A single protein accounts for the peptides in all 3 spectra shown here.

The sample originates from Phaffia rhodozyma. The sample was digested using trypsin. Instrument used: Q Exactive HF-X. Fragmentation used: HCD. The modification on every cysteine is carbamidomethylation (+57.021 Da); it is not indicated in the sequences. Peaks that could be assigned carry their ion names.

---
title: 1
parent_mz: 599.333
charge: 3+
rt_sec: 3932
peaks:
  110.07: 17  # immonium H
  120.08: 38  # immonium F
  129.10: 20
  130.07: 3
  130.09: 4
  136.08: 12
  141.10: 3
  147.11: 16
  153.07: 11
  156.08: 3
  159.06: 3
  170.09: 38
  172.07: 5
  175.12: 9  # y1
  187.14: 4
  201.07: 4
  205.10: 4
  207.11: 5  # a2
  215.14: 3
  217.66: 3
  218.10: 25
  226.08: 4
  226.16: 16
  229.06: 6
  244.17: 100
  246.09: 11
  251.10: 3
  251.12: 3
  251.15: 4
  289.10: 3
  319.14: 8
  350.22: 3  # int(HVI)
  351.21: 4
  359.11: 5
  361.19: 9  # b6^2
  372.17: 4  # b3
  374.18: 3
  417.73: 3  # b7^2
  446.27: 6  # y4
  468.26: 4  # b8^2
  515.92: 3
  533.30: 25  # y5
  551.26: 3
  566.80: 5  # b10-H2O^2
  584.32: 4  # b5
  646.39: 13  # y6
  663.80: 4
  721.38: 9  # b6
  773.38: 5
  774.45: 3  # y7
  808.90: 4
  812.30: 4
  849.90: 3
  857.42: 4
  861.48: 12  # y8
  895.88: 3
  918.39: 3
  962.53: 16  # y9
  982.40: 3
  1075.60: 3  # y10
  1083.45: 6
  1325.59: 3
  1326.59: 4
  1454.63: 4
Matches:
1. FSHVIHITSQISGTLR, 0.99

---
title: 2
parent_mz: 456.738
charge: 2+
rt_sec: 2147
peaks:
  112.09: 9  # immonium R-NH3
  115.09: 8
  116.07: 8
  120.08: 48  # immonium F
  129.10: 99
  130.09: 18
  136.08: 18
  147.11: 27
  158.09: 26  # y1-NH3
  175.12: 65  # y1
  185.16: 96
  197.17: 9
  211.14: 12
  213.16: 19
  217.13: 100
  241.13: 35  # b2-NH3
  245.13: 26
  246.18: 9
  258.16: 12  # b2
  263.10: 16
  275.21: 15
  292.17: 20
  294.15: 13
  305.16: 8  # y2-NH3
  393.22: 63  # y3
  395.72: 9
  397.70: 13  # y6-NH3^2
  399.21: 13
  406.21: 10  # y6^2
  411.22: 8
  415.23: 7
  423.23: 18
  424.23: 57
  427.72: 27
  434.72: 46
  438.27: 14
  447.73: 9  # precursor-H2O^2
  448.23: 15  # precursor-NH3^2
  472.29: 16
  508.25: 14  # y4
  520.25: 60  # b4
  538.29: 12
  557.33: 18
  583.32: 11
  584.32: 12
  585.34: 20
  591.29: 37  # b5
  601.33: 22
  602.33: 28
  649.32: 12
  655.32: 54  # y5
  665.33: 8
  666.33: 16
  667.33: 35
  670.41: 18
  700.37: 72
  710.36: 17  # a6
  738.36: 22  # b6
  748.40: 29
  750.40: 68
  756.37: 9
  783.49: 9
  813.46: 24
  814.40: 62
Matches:
1. TRFDAFR, 0.99

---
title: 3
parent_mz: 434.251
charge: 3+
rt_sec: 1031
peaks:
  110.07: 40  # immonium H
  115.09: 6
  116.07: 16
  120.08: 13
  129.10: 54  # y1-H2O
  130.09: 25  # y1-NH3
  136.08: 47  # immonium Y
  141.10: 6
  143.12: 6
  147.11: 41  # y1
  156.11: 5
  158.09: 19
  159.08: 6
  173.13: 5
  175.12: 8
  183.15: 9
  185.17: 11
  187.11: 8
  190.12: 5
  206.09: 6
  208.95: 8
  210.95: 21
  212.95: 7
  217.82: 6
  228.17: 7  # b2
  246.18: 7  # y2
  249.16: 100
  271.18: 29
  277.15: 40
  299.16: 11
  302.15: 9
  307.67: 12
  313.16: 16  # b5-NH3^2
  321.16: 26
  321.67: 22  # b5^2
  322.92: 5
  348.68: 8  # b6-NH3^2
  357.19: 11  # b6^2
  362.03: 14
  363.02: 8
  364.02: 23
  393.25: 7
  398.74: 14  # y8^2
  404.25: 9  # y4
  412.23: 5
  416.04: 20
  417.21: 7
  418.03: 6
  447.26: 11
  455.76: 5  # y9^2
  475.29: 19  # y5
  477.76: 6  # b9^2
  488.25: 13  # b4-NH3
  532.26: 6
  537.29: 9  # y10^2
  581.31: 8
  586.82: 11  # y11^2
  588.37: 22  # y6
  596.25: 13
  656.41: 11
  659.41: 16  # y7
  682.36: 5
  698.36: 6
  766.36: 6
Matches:
1. KVYNHAIAGTVK, 0.99

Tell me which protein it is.
anthranilate synthase (A0A0F7SWV7).

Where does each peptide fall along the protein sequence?
KVYNHAIAGTVK (309-320), FSHVIHITSQISGTLR (376-391), TRFDAFR (395-401).

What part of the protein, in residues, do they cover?
Of the 505 residues in the protein, the peptides cover 35, or 7%.